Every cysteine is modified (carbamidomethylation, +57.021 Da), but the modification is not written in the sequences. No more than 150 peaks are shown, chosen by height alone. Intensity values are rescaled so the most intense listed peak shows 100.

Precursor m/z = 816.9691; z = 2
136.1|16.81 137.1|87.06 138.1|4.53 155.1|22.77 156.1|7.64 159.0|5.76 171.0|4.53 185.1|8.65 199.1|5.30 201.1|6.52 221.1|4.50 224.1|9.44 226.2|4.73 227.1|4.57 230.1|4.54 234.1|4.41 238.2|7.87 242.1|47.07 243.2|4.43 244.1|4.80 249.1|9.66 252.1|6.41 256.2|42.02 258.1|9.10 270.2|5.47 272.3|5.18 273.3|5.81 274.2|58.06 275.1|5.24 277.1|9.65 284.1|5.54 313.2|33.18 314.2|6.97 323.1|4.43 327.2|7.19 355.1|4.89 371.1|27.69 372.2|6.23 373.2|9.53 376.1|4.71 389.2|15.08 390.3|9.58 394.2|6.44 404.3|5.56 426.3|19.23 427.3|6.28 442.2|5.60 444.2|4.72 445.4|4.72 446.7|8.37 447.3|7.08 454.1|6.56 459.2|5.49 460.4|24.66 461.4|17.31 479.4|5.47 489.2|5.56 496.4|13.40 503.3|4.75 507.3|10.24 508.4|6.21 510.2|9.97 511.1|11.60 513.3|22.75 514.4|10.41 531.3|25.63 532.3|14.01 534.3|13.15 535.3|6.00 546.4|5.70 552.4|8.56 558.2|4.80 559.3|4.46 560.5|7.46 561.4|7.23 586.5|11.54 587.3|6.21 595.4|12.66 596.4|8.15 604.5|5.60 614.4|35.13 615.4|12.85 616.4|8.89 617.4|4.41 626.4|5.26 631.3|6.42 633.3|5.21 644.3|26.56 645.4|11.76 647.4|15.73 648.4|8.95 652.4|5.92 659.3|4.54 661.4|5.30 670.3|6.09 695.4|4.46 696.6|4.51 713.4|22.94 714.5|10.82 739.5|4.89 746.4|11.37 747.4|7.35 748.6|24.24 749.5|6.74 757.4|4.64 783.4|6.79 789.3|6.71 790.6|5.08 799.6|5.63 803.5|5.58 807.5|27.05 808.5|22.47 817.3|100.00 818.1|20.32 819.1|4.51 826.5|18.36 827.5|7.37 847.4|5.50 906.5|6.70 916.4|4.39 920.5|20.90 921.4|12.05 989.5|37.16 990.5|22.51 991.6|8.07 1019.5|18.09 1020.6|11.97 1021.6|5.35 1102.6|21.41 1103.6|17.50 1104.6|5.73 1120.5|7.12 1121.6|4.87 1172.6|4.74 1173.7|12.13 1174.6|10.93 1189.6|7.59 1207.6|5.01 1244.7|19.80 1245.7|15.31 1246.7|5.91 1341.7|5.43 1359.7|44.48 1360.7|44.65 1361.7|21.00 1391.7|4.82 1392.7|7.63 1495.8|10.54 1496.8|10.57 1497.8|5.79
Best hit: HK(+8.01)DAAIYLVTSLASK(+8.01)
Est. probability: 0.99
Precursor mass error: +1.2 ppm; Matched intensity: 53%; Backbone bonds with an ion: 14 of 14; Precursor neutral mass: 1631.924 Da
Explained peaks:
137.1: y1-H2O
274.2: b2
242.1: y2
1360.7: y13 M+1
1359.7: y13
256.2: b2-H2O
989.5: y9
614.4: y6
313.2: y3
371.1: b3-H2O
644.3: b6
531.3: b5
748.6: y14^2+
713.4: y7
155.1: y1
513.3: y5
990.5: y9 M+1
1102.6: y10 or b10-H2O
920.5: b8
1244.7: y12
426.3: y4
826.5: y8
1019.5: b9
136.1: immonium Y
1245.7: y12 M+1
389.2: b3
615.4: y6 M+1
1173.7: y11
921.4: b8 M+1
1020.6: b9 M+1
645.4: b6 M+1
1174.6: y11 M+1
714.5: y7 M+1
1496.8: y14 M+1
1495.8: y14
514.4: y5 M+1
224.1: y2-H2O
1189.6: b11-H2O
827.5: y8 M+1
1120.5: b10
789.3: b7-H2O
427.3: y4 M+1
442.2: b4-H2O
1341.7: y13-H2O
626.4: b6-H2O
1207.6: b11
1121.6: b10 M+1
1391.7: b13
503.3: a5
695.4: y7-H2O

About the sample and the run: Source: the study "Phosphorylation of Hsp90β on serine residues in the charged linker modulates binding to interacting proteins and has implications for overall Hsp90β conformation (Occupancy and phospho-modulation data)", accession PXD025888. The analysed material came from Homo sapiens. Run on Orbitrap Fusion. Low-resolution MS/MS; allow 0.5 m/z on fragment masses.